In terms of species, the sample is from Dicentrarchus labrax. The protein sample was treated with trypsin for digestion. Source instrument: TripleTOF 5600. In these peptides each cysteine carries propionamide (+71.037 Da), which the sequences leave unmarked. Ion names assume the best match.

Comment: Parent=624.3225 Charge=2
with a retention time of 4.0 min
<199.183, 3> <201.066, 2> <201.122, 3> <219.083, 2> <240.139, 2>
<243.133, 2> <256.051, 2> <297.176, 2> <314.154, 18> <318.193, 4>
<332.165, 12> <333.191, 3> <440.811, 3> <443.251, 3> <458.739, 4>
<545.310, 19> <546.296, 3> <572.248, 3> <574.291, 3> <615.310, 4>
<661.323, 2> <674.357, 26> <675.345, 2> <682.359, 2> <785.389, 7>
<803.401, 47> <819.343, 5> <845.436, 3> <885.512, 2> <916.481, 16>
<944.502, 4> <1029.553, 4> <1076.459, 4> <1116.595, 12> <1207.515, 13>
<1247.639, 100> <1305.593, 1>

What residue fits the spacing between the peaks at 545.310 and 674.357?
They sit 129.047 apart, and that matches glutamate (E) (residue mass 129.043).

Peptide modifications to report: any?
None.

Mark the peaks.
201.066 [b2-H2O], 201.122 [SL internal], 219.083 [b2], 243.133 [IE internal], 314.154 [b3-H2O], 332.165 [b3], 443.251 [SLIE internal], 458.739 [y8^2], 545.310 [y5], 546.296 [a5], 574.291 [b5], 615.310 [precursor-H2O^2], 674.357 [y6], 785.389 [y7-H2O], 803.401 [y7], 916.481 [y8], 1029.553 [y9], 1116.595 [y10], 1247.639 [precursor]

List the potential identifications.
1. MSLIEEGGQKR: 0.99

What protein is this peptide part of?
Alpha-1,4 glucan phosphorylase (A0A8C4DX29), residues 429 to 439; it is shared, with other genes numbering 9.

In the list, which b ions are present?
b2, b3 and b5.

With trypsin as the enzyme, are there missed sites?
Missed cleavage count: 1; located after K10.